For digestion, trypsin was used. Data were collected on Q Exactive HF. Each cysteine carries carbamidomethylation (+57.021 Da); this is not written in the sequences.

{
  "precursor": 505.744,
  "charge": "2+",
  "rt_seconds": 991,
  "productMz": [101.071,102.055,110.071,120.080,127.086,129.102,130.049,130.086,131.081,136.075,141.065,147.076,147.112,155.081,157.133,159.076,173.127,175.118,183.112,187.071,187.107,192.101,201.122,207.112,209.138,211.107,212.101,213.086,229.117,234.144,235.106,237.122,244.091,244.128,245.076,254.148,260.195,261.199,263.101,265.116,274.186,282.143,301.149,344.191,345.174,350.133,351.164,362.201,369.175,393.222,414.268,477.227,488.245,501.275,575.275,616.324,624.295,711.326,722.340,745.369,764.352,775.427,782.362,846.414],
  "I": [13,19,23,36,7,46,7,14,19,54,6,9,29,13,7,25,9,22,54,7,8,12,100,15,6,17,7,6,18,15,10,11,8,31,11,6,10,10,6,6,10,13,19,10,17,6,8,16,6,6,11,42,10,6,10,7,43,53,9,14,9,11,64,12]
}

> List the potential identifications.
EVASFDQSK
Est. probability: 0.99

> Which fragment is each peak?
201.122	a2+
782.362	y7+
711.326	y6+
129.102	y1-H2O+
624.295	y5+
477.227	y4+
120.080	imm. F
147.112	y1+
159.076	AS internal
131.081	AS-CO internal
102.055	a1+
229.117	b2+
211.107	b2-H2O+
345.174	y3-NH3+
362.201	y3+
207.112	SF-CO internal
234.144	y2+
130.086	y1-NH3+
101.071	imm. Q
282.143	b3-H2O+
235.106	SF internal
344.191	y3-H2O+
764.352	y7-H2O+
244.091	DQ internal
350.133	SFD internal
141.065	AS-H2O internal
263.101	FD internal
369.175	b4-H2O+